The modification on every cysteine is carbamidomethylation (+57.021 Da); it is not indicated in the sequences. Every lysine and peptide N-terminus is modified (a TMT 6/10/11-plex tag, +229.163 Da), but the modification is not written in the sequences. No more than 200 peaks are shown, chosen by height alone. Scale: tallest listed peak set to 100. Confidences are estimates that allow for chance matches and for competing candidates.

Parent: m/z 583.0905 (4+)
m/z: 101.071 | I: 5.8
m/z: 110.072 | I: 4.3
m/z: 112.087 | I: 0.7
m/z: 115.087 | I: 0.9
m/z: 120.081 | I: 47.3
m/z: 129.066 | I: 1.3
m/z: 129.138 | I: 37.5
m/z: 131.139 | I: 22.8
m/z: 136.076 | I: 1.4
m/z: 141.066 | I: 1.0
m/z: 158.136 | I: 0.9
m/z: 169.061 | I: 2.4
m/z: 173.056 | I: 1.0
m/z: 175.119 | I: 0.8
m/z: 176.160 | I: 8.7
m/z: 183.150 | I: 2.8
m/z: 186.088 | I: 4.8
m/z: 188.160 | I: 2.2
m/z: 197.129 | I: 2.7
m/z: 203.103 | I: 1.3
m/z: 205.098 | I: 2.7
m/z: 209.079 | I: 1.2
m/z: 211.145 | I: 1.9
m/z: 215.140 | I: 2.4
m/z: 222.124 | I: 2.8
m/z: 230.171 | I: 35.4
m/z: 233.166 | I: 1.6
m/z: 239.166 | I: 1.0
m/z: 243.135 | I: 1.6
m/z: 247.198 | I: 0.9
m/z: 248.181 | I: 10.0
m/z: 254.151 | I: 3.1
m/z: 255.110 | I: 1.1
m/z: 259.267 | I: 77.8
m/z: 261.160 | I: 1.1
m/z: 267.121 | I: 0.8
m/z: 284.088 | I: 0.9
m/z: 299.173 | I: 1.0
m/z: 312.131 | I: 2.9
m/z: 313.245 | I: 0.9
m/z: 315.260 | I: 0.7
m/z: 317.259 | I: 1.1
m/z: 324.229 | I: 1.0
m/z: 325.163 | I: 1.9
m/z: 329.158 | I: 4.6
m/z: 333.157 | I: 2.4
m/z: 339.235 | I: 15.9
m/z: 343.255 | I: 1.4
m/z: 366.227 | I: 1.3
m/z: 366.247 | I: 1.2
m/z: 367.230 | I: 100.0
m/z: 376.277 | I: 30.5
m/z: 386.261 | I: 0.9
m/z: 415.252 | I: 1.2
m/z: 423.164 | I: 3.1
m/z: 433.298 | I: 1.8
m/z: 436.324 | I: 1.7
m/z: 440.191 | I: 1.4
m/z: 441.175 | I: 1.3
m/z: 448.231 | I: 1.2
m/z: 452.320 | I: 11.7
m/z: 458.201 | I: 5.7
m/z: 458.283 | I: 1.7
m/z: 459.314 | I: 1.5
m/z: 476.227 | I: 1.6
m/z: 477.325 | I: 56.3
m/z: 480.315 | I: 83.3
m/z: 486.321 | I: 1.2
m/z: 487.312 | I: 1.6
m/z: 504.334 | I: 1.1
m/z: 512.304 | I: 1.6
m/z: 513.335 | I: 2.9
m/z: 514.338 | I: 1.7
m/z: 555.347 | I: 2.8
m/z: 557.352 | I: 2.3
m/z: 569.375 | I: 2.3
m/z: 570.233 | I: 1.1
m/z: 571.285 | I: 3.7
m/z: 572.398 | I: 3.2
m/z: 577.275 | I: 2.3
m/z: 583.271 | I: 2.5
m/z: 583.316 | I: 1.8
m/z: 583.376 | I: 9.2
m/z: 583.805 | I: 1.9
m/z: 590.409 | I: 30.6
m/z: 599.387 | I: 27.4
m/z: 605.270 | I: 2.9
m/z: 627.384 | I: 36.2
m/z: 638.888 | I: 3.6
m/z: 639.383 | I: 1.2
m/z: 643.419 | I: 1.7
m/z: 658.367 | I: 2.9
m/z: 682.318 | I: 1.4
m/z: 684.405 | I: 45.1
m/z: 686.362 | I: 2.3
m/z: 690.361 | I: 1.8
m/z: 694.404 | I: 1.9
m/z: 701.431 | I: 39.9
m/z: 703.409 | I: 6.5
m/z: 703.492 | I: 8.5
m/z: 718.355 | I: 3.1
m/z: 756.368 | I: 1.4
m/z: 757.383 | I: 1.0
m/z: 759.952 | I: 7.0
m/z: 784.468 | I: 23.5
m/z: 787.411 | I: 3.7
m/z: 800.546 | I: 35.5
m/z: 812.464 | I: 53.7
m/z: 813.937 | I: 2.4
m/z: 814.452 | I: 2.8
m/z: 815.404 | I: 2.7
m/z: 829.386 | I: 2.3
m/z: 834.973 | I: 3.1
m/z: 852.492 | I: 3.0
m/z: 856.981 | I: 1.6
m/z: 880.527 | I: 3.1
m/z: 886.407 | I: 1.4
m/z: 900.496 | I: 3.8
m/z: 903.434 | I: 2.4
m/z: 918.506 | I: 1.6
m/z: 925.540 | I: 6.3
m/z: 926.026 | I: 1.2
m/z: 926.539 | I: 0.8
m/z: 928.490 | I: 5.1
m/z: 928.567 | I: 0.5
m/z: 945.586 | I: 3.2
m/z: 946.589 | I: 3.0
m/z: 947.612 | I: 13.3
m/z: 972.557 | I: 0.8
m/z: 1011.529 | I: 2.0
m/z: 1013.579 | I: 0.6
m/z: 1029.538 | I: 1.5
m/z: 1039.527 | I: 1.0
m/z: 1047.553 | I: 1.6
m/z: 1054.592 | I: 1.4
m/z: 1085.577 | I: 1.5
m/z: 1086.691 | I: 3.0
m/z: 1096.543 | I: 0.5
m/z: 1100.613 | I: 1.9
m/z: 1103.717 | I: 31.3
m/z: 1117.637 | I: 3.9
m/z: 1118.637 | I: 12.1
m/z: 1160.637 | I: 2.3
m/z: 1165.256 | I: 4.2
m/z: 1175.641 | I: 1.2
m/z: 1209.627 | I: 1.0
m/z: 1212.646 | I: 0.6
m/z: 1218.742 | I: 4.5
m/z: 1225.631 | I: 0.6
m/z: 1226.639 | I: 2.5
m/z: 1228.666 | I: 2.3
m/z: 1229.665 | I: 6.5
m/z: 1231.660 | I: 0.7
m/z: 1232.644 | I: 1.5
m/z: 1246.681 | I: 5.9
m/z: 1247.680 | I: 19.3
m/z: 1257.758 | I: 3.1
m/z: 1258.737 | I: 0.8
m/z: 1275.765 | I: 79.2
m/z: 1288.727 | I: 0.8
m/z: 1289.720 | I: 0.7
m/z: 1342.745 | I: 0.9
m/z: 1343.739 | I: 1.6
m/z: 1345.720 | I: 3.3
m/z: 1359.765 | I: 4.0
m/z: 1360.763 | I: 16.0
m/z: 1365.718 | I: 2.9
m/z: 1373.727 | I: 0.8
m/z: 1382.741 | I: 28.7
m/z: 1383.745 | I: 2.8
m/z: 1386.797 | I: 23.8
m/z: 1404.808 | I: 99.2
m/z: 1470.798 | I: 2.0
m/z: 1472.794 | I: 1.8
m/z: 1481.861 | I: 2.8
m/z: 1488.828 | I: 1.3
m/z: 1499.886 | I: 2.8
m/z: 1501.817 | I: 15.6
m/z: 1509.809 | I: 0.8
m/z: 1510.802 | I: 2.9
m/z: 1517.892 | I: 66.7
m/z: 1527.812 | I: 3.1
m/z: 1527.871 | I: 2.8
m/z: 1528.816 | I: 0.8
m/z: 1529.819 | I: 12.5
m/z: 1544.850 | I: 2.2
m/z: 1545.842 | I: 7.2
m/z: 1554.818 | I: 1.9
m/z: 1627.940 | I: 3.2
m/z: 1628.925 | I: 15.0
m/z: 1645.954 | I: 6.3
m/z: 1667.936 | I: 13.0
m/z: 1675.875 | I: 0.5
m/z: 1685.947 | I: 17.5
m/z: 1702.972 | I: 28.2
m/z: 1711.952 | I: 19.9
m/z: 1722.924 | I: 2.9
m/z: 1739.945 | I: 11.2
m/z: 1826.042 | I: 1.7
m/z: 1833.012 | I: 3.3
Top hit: HLFGQLEGDRFPLLTK, probability 99%
Modified residues: only the fixed ones
Molecular formula: C103[13C]8H175N25[15N]2O27
Theoretical neutral mass: 2328.3360 Da
Precursor error: -1.3 ppm
Matched intensity: 74%
Backbone bonds with an ion: 15 of 15
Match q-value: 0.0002
Protein match: Mannose-6-phosphate isomerase ManA (manA, O31646)
Precursor neutral mass: 2328.333 Da
Stretches of unproven order: none
Labelled peaks: 101.07 Imm-Q, 110.07 Imm-H, 112.09 Imm-R-NH3, 120.08 Imm-F, 129.14 reporter ion, 131.14 reporter ion, 173.06 int. GD, 183.15 int. PL-CO, 186.09 int. GQ, 197.13 int. LT-H2O, 205.10 int. FG, 211.15 int. PL, 215.14 int. LT, 230.17 whole tag, 233.17 int. LF-CO, 239.17 y2^2, 243.14 int. LE, 261.16 int. LF, 299.17 int. GQL, 324.23 int. PLL, 329.16 int. GDR, 333.16 int. FGQ, 339.24 a1, 367.23 b1, 376.28 y1, 452.32 a2, 458.20 int. EGDR, 459.31 y2-H2O, 476.23 int. GDRF, 477.33 y2, 480.32 b2, 572.40 y3-H2O, 590.41 y3, 599.39 a3, 627.38 b3, 684.41 b4, 703.49 y4, 784.47 a5, 800.55 y5, 812.46 b5, 813.94 b12^2, 918.51 b14-NH3^2, 925.54 b6, 926.54 b6 iso1, 947.61 y6, 1054.59 b7, 1086.69 y7-NH3, 1103.72 y7, 1218.74 y8, 1226.64 b9, 1257.76 y9-H2O, 1258.74 y9-NH3, 1275.77 y9, 1365.72 b10-NH3, 1382.74 b10, 1383.75 b10 iso1, 1386.80 y10-H2O, 1404.81 y10, 1499.89 y11-H2O, 1501.82 a11, 1517.89 y11, 1529.82 b11, 1627.94 y12-H2O, 1628.93 y12-NH3, 1645.95 y12, 1685.95 y13-NH3, 1702.97 y13, 1711.95 a13, 1722.92 b13-NH3, 1739.95 b13, 1833.01 y14-NH3

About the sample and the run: This sample is of Bacillus subtilis PY79 origin. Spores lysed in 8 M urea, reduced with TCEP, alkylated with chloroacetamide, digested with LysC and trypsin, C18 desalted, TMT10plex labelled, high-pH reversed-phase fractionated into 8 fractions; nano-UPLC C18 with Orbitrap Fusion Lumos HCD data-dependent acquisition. Conditions of this sample: strain: PY79; material: mature spores; extract: high pH reversed-phase peptide fraction; fraction: 7. The peptides come from proteins digested with trypsin.